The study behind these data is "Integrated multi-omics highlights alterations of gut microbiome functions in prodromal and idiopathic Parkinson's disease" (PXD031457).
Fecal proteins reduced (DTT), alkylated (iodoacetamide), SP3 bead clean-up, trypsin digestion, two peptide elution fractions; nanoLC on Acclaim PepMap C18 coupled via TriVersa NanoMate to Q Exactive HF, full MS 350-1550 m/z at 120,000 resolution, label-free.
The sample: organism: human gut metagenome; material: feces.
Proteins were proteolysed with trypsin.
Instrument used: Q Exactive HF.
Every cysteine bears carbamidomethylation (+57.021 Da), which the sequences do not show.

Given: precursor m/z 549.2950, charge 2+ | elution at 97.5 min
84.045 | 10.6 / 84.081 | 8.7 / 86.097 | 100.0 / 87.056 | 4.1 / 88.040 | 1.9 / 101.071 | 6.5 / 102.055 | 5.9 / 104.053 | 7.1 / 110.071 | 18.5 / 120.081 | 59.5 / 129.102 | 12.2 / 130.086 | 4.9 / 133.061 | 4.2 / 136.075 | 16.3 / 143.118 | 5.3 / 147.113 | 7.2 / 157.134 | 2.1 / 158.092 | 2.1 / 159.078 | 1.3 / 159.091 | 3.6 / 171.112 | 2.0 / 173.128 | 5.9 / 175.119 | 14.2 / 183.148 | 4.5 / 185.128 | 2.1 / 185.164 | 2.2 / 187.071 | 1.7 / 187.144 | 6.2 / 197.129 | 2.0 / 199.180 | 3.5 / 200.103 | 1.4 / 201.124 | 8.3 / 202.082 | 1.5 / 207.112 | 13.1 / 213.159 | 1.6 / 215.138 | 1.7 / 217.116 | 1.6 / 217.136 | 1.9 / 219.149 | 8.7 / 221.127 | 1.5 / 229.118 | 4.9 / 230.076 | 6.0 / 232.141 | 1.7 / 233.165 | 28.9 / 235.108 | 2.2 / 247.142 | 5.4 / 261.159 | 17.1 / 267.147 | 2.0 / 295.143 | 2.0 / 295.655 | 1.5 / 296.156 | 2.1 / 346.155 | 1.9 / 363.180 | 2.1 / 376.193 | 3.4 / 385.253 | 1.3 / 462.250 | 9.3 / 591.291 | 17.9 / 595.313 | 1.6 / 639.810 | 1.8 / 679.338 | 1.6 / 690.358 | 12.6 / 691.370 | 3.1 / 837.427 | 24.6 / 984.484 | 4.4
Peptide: IFFVEVMGR [98%]
Error: +1.4 ppm
Neutral mass: 1096.575 Da
Order not shown by the fragments: I1-F2
Peak annotations: 84.045 immonium E-H2O; 86.097 immonium L/I; 102.055 immonium E; 104.053 immonium M; 120.081 immonium F; 158.092 y1-NH3+; 175.119 y1+; 201.124 int(VE-CO); 219.149 int(FV-CO); 229.118 int(VE); 232.141 y2+; 233.165 a2+; 247.142 int(FV); 261.159 b2+; 267.147 int(FF-CO); 295.143 int(FF); 346.155 y3-NH3+; 363.180 y3+; 462.250 y4+; 591.291 y5+; 690.358 y6+; 837.427 y7+